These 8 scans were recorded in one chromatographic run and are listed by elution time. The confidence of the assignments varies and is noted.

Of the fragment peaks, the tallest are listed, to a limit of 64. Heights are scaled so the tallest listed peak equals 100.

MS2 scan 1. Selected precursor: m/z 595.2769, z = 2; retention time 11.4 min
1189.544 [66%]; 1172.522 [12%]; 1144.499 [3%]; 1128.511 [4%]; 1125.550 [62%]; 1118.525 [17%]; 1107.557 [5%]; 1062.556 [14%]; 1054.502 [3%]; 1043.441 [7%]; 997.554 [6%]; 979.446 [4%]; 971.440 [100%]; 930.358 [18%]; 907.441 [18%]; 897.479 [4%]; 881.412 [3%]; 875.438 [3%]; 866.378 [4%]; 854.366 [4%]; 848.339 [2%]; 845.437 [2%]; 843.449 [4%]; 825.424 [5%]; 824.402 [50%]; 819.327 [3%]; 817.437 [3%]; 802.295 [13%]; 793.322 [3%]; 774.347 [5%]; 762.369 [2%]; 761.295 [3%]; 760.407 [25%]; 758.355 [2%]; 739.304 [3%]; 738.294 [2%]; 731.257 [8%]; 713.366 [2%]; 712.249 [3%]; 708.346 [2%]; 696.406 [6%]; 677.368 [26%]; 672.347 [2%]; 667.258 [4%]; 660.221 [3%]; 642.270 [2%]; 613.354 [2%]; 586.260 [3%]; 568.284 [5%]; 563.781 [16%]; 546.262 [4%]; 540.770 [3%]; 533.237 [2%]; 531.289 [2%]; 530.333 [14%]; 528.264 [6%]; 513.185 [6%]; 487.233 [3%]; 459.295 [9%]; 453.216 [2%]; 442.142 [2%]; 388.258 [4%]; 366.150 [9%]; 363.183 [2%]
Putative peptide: AFM[+15.9949]MM[+31.9898]AAQIK
Certainty: 0.50
Alternatives: AFMM[+31.9898]M[+15.9949]AAQIK (prob. 0.25); AFM[+15.9949]M[+31.9898]MAAQIK (prob. 0.15)
Too few site-determining ions to place the modification firmly.
What each peak is, assuming the first:
1189.544 [66%] [precursor]; 1172.522 [12%] [none]; 1144.499 [3%] [none]; 1128.511 [4%] [none]; 1125.550 [62%] [none]; 1118.525 [17%] [none]; 1107.557 [5%] [none]; 1062.556 [14%] [none]; 1054.502 [3%] [none]; 1043.441 [7%] [b(9)]; 997.554 [6%] [none]; 979.446 [4%] [b(9)-CH4SO]; 971.440 [100%] [y(8)]; 930.358 [18%] [b(8)]; 907.441 [18%] [y(8)-CH4SO]; 897.479 [4%] [none]; 881.412 [3%] [none]; 875.438 [3%] [none]; 866.378 [4%] [none]; 854.366 [4%] [none]; 848.339 [2%] [none]; 845.437 [2%] [none]; 843.449 [4%] [none]; 825.424 [5%] [none]; 824.402 [50%] [y(7)]; 819.327 [3%] [none]; 817.437 [3%] [none]; 802.295 [13%] [b(7)]; 793.322 [3%] [none]; 774.347 [5%] [none]; 762.369 [2%] [none]; 761.295 [3%] [none]; 760.407 [25%] [none]; 758.355 [2%] [none]; 739.304 [3%] [none]; 738.294 [2%] [b(7)-CH4SO]; 731.257 [8%] [b(6)]; 713.366 [2%] [none]; 712.249 [3%] [none]; 708.346 [2%] [none]; 696.406 [6%] [none]; 677.368 [26%] [none]; 672.347 [2%] [none]; 667.258 [4%] [b(6)-CH4SO]; 660.221 [3%] [b(5)]; 642.270 [2%] [none]; 613.354 [2%] [none]; 586.260 [3%] [none]; 568.284 [5%] [none]; 563.781 [16%] [none]; 546.262 [4%] [none]; 540.770 [3%] [none]; 533.237 [2%] [none]; 531.289 [2%] [none]; 530.333 [14%] [y(5)]; 528.264 [6%] [none]; 513.185 [6%] [none]; 487.233 [3%] [none]; 459.295 [9%] [y(4)]; 453.216 [2%] [none]; 442.142 [2%] [none]; 388.258 [4%] [y(3)]; 366.150 [9%] [b(3)]; 363.183 [2%] [none]

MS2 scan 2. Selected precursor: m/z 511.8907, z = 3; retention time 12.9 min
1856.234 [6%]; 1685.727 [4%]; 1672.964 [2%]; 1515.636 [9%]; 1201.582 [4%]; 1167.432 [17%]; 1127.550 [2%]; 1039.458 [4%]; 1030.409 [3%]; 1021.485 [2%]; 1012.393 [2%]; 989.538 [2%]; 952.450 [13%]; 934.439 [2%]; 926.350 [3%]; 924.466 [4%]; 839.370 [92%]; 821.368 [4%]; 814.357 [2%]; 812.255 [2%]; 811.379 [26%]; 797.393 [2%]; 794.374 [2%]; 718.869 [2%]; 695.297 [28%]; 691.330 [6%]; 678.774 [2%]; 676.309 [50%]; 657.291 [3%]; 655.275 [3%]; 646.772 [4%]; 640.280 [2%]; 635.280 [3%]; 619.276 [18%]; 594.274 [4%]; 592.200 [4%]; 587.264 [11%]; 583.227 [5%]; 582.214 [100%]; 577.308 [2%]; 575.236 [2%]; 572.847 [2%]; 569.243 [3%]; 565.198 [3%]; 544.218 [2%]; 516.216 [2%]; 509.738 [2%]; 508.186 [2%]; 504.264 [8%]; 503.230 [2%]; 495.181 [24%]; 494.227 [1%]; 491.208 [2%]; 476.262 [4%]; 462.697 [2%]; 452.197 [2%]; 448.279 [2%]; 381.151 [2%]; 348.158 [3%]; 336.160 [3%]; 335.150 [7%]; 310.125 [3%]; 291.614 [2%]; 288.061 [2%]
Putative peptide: unassigned

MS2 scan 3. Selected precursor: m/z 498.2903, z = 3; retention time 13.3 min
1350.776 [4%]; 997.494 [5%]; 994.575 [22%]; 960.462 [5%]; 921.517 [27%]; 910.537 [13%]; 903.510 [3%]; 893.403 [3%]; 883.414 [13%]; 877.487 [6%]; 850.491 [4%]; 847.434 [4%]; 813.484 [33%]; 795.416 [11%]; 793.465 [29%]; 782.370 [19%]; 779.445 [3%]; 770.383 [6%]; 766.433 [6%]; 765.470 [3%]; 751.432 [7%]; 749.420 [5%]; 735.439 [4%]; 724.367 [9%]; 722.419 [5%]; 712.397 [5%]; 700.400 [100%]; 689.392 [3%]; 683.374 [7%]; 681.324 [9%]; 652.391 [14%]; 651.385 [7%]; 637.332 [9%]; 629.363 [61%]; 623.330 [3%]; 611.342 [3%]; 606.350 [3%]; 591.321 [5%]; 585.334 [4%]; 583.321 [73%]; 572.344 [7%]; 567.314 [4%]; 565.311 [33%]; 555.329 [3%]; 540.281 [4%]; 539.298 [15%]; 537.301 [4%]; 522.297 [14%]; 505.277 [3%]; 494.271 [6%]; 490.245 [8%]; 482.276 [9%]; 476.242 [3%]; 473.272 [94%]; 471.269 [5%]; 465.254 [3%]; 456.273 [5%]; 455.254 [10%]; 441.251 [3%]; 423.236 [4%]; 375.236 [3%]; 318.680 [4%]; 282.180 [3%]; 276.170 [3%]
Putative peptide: AAKPNTPLAGVPGTAK
Certainty: 0.99
Precursor mass error: +5.4 ppm; Share of listed intensity explained: 62%; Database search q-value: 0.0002; Specificity: one end was not made by the enzyme
What each peak is:
1350.776 [4%] [y(14)]; 997.494 [5%] [none]; 994.575 [22%] [none]; 960.462 [5%] [none]; 921.517 [27%] [b(10)]; 910.537 [13%] [y(10)]; 903.510 [3%] [b(10)-H2O]; 893.403 [3%] [none]; 883.414 [13%] [none]; 877.487 [6%] [none]; 850.491 [4%] [none]; 847.434 [4%] [none]; 813.484 [33%] [y(9)]; 795.416 [11%] [none]; 793.465 [29%] [b(8)]; 782.370 [19%] [none]; 779.445 [3%] [none]; 770.383 [6%] [none]; 766.433 [6%] [none]; 765.470 [3%] [none]; 751.432 [7%] [none]; 749.420 [5%] [none]; 735.439 [4%] [none]; 724.367 [9%] [none]; 722.419 [5%] [none]; 712.397 [5%] [none]; 700.400 [100%] [y(8)]; 689.392 [3%] [none]; 683.374 [7%] [y(8)-NH3]; 681.324 [9%] [none]; 652.391 [14%] [none]; 651.385 [7%] [none]; 637.332 [9%] [none]; 629.363 [61%] [y(7)]; 623.330 [3%] [none]; 611.342 [3%] [none]; 606.350 [3%] [none]; 591.321 [5%] [none]; 585.334 [4%] [none]; 583.321 [73%] [b(6)]; 572.344 [7%] [y(6)]; 567.314 [4%] [none]; 565.311 [33%] [b(6)-H2O]; 555.329 [3%] [a(6)]; 540.281 [4%] [none]; 539.298 [15%] [none]; 537.301 [4%] [none]; 522.297 [14%] [none]; 505.277 [3%] [none]; 494.271 [6%] [none]; 490.245 [8%] [none]; 482.276 [9%] [b(5)]; 476.242 [3%] [none]; 473.272 [94%] [y(5)]; 471.269 [5%] [none]; 465.254 [3%] [none]; 456.273 [5%] [none]; 455.254 [10%] [none]; 441.251 [3%] [none]; 423.236 [4%] [none]; 375.236 [3%] [none]; 318.680 [4%] [none]; 282.180 [3%] [int. PLA]; 276.170 [3%] [none]

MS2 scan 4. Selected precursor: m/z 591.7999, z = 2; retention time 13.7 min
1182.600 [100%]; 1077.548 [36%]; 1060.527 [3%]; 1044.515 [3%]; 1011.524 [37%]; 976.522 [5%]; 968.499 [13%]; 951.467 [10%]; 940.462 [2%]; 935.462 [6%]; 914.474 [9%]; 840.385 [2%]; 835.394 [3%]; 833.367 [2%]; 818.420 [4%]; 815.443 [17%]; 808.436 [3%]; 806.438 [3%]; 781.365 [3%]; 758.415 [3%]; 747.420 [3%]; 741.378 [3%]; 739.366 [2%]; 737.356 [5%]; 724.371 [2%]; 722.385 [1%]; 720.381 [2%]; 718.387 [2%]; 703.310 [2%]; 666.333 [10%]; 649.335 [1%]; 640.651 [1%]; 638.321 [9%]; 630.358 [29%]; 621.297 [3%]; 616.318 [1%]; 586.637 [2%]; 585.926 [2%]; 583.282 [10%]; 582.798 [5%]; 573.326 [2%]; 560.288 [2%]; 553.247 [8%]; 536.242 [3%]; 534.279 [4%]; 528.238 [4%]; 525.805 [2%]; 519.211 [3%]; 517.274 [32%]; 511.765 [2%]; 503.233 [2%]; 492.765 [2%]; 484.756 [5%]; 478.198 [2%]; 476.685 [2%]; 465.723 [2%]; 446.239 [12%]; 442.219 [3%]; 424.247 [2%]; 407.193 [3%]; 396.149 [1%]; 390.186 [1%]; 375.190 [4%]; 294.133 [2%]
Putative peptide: DVH[+15.9949]GQIAAEAR
Certainty: 0.90
Precursor mass error: +5.4 ppm; Share of listed intensity explained: 58%; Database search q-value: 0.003
What each peak is:
1182.600 [100%] [precursor]; 1077.548 [36%] [none]; 1060.527 [3%] [none]; 1044.515 [3%] [none]; 1011.524 [37%] [none]; 976.522 [5%] [none]; 968.499 [13%] [y(9)]; 951.467 [10%] [y(9)-NH3]; 940.462 [2%] [none]; 935.462 [6%] [none]; 914.474 [9%] [none]; 840.385 [2%] [none]; 835.394 [3%] [none]; 833.367 [2%] [none]; 818.420 [4%] [none]; 815.443 [17%] [y(8)]; 808.436 [3%] [none]; 806.438 [3%] [none]; 781.365 [3%] [none]; 758.415 [3%] [y(7)]; 747.420 [3%] [none]; 741.378 [3%] [y(7)-NH3]; 739.366 [2%] [none]; 737.356 [5%] [b(7)]; 724.371 [2%] [none]; 722.385 [1%] [none]; 720.381 [2%] [none]; 718.387 [2%] [none]; 703.310 [2%] [none]; 666.333 [10%] [b(6)]; 649.335 [1%] [none]; 640.651 [1%] [none]; 638.321 [9%] [none]; 630.358 [29%] [y(6)]; 621.297 [3%] [none]; 616.318 [1%] [none]; 586.637 [2%] [none]; 585.926 [2%] [none]; 583.282 [10%] [precursor-NH3++]; 582.798 [5%] [precursor-H2O++]; 573.326 [2%] [none]; 560.288 [2%] [none]; 553.247 [8%] [b(5)]; 536.242 [3%] [none]; 534.279 [4%] [y(10)++]; 528.238 [4%] [none]; 525.805 [2%] [none]; 519.211 [3%] [none]; 517.274 [32%] [y(5)]; 511.765 [2%] [none]; 503.233 [2%] [none]; 492.765 [2%] [none]; 484.756 [5%] [y(9)++]; 478.198 [2%] [none]; 476.685 [2%] [none]; 465.723 [2%] [none]; 446.239 [12%] [y(4)]; 442.219 [3%] [none]; 424.247 [2%] [none]; 407.193 [3%] [none]; 396.149 [1%] [none]; 390.186 [1%] [none]; 375.190 [4%] [none]; 294.133 [2%] [none]

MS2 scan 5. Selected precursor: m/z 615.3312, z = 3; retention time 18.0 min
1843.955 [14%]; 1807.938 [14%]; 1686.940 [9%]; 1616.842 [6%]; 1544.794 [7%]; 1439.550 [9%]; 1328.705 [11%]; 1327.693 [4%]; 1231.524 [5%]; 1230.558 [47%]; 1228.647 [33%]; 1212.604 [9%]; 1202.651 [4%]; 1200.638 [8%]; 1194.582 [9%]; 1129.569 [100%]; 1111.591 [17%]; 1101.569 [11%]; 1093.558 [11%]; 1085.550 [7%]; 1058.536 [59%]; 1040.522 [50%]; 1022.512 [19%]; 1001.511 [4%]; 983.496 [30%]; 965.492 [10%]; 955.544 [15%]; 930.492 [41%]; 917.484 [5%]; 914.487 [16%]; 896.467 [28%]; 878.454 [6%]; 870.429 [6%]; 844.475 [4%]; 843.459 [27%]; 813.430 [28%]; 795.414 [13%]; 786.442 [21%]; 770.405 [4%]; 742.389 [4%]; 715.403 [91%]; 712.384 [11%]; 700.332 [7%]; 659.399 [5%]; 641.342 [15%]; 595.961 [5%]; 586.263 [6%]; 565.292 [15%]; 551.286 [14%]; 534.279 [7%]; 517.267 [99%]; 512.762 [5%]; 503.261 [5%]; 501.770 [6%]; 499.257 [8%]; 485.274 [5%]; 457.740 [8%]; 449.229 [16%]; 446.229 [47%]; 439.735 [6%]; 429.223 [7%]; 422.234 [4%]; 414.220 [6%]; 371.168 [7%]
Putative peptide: AGVIHYATTSGAVVAPDSK
Certainty: 0.99
Precursor mass error: +13.1 ppm; Share of listed intensity explained: 70%; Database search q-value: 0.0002; Specificity: one end was not made by the enzyme
What each peak is:
1843.955 [14%] [precursor]; 1807.938 [14%] [none]; 1686.940 [9%] [none]; 1616.842 [6%] [y(16)]; 1544.794 [7%] [none]; 1439.550 [9%] [none]; 1328.705 [11%] [none]; 1327.693 [4%] [b(14)]; 1231.524 [5%] [none]; 1230.558 [47%] [none]; 1228.647 [33%] [b(13)]; 1212.604 [9%] [none]; 1202.651 [4%] [none]; 1200.638 [8%] [a(13)]; 1194.582 [9%] [none]; 1129.569 [100%] [b(12)]; 1111.591 [17%] [none]; 1101.569 [11%] [a(12)]; 1093.558 [11%] [none]; 1085.550 [7%] [none]; 1058.536 [59%] [b(11)]; 1040.522 [50%] [b(11)-H2O]; 1022.512 [19%] [none]; 1001.511 [4%] [b(10)]; 983.496 [30%] [b(10)-H2O]; 965.492 [10%] [none]; 955.544 [15%] [none]; 930.492 [41%] [y(10)]; 917.484 [5%] [none]; 914.487 [16%] [b(9)]; 896.467 [28%] [b(9)-H2O]; 878.454 [6%] [y(18)-NH3++]; 870.429 [6%] [none]; 844.475 [4%] [none]; 843.459 [27%] [y(9)]; 813.430 [28%] [b(8)]; 795.414 [13%] [b(8)-H2O]; 786.442 [21%] [y(8)]; 770.405 [4%] [none]; 742.389 [4%] [none]; 715.403 [91%] [y(7)]; 712.384 [11%] [b(7)]; 700.332 [7%] [none]; 659.399 [5%] [none]; 641.342 [15%] [b(6)]; 595.961 [5%] [none]; 586.263 [6%] [none]; 565.292 [15%] [b(12)++]; 551.286 [14%] [none]; 534.279 [7%] [none]; 517.267 [99%] [y(5)]; 512.762 [5%] [none]; 503.261 [5%] [none]; 501.770 [6%] [none]; 499.257 [8%] [y(5)-H2O]; 485.274 [5%] [none]; 457.740 [8%] [b(9)++]; 449.229 [16%] [none]; 446.229 [47%] [y(4)]; 439.735 [6%] [none]; 429.223 [7%] [none]; 422.234 [4%] [y(9)++]; 414.220 [6%] [none]; 371.168 [7%] [none]

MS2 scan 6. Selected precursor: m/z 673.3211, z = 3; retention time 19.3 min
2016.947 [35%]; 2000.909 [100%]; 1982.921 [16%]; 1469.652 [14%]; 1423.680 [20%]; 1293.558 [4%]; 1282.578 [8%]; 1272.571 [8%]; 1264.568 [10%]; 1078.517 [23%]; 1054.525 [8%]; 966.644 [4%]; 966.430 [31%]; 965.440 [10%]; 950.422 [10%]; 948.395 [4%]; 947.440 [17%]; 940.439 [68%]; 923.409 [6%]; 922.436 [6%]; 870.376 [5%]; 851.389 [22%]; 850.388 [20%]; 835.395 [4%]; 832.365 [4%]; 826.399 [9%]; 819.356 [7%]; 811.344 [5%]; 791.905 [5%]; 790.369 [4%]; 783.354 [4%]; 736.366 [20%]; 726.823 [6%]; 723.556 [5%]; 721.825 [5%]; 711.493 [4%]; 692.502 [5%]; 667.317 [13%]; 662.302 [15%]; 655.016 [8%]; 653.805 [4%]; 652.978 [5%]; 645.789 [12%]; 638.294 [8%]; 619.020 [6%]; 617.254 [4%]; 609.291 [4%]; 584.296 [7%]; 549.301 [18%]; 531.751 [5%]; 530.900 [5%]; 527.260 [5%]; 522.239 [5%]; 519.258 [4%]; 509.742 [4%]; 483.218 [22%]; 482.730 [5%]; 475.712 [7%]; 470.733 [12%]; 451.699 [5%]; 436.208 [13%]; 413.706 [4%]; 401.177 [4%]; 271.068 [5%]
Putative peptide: HHQAYVN[+0.9840]NINNYISSDK
Certainty: 0.85
Alternatives: HHQ[+0.9840]AYVNNINNYISSDK (prob. 0.05); HHQAYVNN[+0.9840]INNYISSDK (prob. 0.05)
Too few site-determining ions to place the modification firmly.
Precursor mass error: +6.2 ppm; Share of listed intensity explained: 43%; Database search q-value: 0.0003
What each peak is, assuming the first:
2016.947 [35%] [none]; 2000.909 [100%] [none]; 1982.921 [16%] [none]; 1469.652 [14%] [b(12)]; 1423.680 [20%] [none]; 1293.558 [4%] [none]; 1282.578 [8%] [y(11)]; 1272.571 [8%] [none]; 1264.568 [10%] [y(11)-H2O]; 1078.517 [23%] [b(9)]; 1054.525 [8%] [none]; 966.644 [4%] [none]; 966.430 [31%] [none]; 965.440 [10%] [b(8)]; 950.422 [10%] [none]; 948.395 [4%] [b(8)-NH3]; 947.440 [17%] [none]; 940.439 [68%] [y(8)]; 923.409 [6%] [y(8)-NH3]; 922.436 [6%] [y(8)-H2O]; 870.376 [5%] [b(15)-NH3++]; 851.389 [22%] [b(7)]; 850.388 [20%] [none]; 835.395 [4%] [b(14)++]; 832.365 [4%] [none]; 826.399 [9%] [y(7)]; 819.356 [7%] [none]; 811.344 [5%] [none]; 791.905 [5%] [none]; 790.369 [4%] [none]; 783.354 [4%] [b(13)-NH3++]; 736.366 [20%] [b(6)]; 726.823 [6%] [b(12)-NH3++]; 723.556 [5%] [none]; 721.825 [5%] [none]; 711.493 [4%] [none]; 692.502 [5%] [none]; 667.317 [13%] [precursor-H2O+++]; 662.302 [15%] [none]; 655.016 [8%] [none]; 653.805 [4%] [b(11)++]; 652.978 [5%] [none]; 645.789 [12%] [none]; 638.294 [8%] [none]; 619.020 [6%] [none]; 617.254 [4%] [none]; 609.291 [4%] [none]; 584.296 [7%] [y(10)++]; 549.301 [18%] [y(5)]; 531.751 [5%] [none]; 530.900 [5%] [none]; 527.260 [5%] [y(9)++]; 522.239 [5%] [none]; 519.258 [4%] [none]; 509.742 [4%] [none]; 483.218 [22%] [b(8)++]; 482.730 [5%] [none]; 475.712 [7%] [none]; 470.733 [12%] [y(8)++]; 451.699 [5%] [none]; 436.208 [13%] [y(4)]; 413.706 [4%] [y(7)++]; 401.177 [4%] [none]; 271.068 [5%] [none]

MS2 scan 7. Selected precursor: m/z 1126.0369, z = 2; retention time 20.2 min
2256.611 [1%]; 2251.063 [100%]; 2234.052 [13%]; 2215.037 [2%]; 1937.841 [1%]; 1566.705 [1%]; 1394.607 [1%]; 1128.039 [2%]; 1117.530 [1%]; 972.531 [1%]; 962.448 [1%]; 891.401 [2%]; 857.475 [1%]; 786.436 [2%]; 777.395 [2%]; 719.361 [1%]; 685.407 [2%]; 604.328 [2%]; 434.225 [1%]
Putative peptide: LTVTAAQTANSC[+57.0215]AADGN[+0.9840]GIADTK
Certainty: 0.90
Precursor mass error: +7.0 ppm; Share of listed intensity explained: 83%; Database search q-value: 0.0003
What each peak is:
2256.611 [1%] [none]; 2251.063 [100%] [precursor]; 2234.052 [13%] [none]; 2215.037 [2%] [none]; 1937.841 [1%] [y(20)]; 1566.705 [1%] [none]; 1394.607 [1%] [y(14)]; 1128.039 [2%] [none]; 1117.530 [1%] [precursor-NH3++]; 972.531 [1%] [none]; 962.448 [1%] [y(10)]; 891.401 [2%] [y(9)]; 857.475 [1%] [b(9)]; 786.436 [2%] [b(8)]; 777.395 [2%] [none]; 719.361 [1%] [y(7)]; 685.407 [2%] [none]; 604.328 [2%] [y(6)]; 434.225 [1%] [y(4)]

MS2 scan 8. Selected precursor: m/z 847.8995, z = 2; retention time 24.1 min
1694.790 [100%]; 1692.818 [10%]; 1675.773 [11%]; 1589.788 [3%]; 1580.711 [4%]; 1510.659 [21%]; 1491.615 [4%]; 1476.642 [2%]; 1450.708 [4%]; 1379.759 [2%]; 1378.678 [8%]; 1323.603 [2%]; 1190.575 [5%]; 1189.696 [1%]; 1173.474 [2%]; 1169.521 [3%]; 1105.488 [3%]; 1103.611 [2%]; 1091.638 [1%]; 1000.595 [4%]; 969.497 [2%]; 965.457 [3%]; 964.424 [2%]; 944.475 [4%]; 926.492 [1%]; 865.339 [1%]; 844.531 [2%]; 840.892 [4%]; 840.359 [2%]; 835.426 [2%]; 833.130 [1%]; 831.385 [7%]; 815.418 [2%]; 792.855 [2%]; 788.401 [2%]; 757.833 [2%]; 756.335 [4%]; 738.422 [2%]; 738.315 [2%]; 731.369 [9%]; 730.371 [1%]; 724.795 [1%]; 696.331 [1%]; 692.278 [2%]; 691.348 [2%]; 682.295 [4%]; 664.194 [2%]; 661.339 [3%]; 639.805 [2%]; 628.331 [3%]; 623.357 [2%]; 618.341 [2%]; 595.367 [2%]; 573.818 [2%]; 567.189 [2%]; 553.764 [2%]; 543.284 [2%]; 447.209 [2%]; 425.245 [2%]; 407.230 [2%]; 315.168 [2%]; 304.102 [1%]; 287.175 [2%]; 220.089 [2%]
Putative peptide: LAFN[+0.9840]GSC[+57.0215]NVNGELNGK
Certainty: 0.45
Alternatives: other (prob. 0.55)
What each peak is:
1694.790 [100%] [none]; 1692.818 [10%] [none]; 1675.773 [11%] [none]; 1589.788 [3%] [none]; 1580.711 [4%] [none]; 1510.659 [21%] [y(14)]; 1491.615 [4%] [none]; 1476.642 [2%] [none]; 1450.708 [4%] [none]; 1379.759 [2%] [none]; 1378.678 [8%] [none]; 1323.603 [2%] [none]; 1190.575 [5%] [none]; 1189.696 [1%] [none]; 1173.474 [2%] [none]; 1169.521 [3%] [none]; 1105.488 [3%] [none]; 1103.611 [2%] [none]; 1091.638 [1%] [none]; 1000.595 [4%] [none]; 969.497 [2%] [none]; 965.457 [3%] [none]; 964.424 [2%] [b(9)]; 944.475 [4%] [y(9)]; 926.492 [1%] [none]; 865.339 [1%] [b(8)]; 844.531 [2%] [none]; 840.892 [4%] [none]; 840.359 [2%] [none]; 835.426 [2%] [none]; 833.130 [1%] [none]; 831.385 [7%] [none]; 815.418 [2%] [none]; 792.855 [2%] [none]; 788.401 [2%] [none]; 757.833 [2%] [none]; 756.335 [4%] [none]; 738.422 [2%] [none]; 738.315 [2%] [none]; 731.369 [9%] [y(7)]; 730.371 [1%] [none]; 724.795 [1%] [none]; 696.331 [1%] [none]; 692.278 [2%] [none]; 691.348 [2%] [none]; 682.295 [4%] [y(13)++]; 664.194 [2%] [none]; 661.339 [3%] [none]; 639.805 [2%] [none]; 628.331 [3%] [none]; 623.357 [2%] [none]; 618.341 [2%] [none]; 595.367 [2%] [none]; 573.818 [2%] [none]; 567.189 [2%] [none]; 553.764 [2%] [none]; 543.284 [2%] [y(5)-NH3]; 447.209 [2%] [none]; 425.245 [2%] [none]; 407.230 [2%] [none]; 315.168 [2%] [none]; 304.102 [1%] [none]; 287.175 [2%] [none]; 220.089 [2%] [none]

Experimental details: Taxonomy: Phytophthora nicotianae. Recorded for this sample: material: zoospore flagella membrane fraction; time: zoospore stage; medium: V8 liquid medium, then 2% water agar for 7 days, zoospores released in water; extract: membrane-enriched (Mem-PER), SDS-PAGE gel band in-gel tryptic digest. Digestion was done with trypsin. MS/MS acquired on timsTOF Pro.